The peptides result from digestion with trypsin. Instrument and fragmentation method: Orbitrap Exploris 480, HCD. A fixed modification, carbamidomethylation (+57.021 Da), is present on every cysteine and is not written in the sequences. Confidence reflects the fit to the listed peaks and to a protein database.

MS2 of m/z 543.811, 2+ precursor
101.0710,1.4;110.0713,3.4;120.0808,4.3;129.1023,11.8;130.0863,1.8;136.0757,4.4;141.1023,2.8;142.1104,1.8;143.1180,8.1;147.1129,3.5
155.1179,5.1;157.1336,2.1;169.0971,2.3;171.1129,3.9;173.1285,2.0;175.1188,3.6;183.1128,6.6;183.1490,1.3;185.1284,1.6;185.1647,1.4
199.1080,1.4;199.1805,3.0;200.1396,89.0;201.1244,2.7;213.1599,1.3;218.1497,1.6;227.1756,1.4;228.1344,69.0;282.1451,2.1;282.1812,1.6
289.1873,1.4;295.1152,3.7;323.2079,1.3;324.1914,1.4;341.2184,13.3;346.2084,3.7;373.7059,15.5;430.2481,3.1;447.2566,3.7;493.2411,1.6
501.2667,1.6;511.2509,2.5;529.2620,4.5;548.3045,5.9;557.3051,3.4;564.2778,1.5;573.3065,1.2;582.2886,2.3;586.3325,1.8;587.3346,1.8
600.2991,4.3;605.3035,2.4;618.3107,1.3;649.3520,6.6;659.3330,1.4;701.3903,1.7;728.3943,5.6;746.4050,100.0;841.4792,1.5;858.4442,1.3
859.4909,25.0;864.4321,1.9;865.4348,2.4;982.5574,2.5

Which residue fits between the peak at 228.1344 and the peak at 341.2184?
The gap is 113.0840, which matches leucine or isoleucine (L/I), residue mass 113.0841.

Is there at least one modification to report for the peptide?
Nope.

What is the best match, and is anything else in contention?
NIIPTTTGAAK [secure, 99%]

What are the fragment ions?
129.1023 -> y(1)-H2O | 130.0863 -> y(1)-NH3 | 147.1129 -> y(1) | 171.1129 -> int. PT-CO | 199.1080 -> int. PT | 199.1805 -> int. II-CO | 200.1396 -> a(2) | 201.1244 -> y(2)-NH3 | 218.1497 -> y(2) | 227.1756 -> int. II | 228.1344 -> b(2) | 289.1873 -> y(3) | 323.2079 -> b(3)-H2O | 324.1914 -> b(3)-NH3 | 341.2184 -> b(3) | 346.2084 -> y(4) | 373.7059 -> y(8)²⁺ | 430.2481 -> y(9)²⁺ | 447.2566 -> y(5) | 529.2620 -> int. PTTTGA | 548.3045 -> y(6) | 649.3520 -> y(7) | 728.3943 -> y(8)-H2O | 746.4050 -> y(8) | 841.4792 -> y(9)-H2O | 859.4909 -> y(9)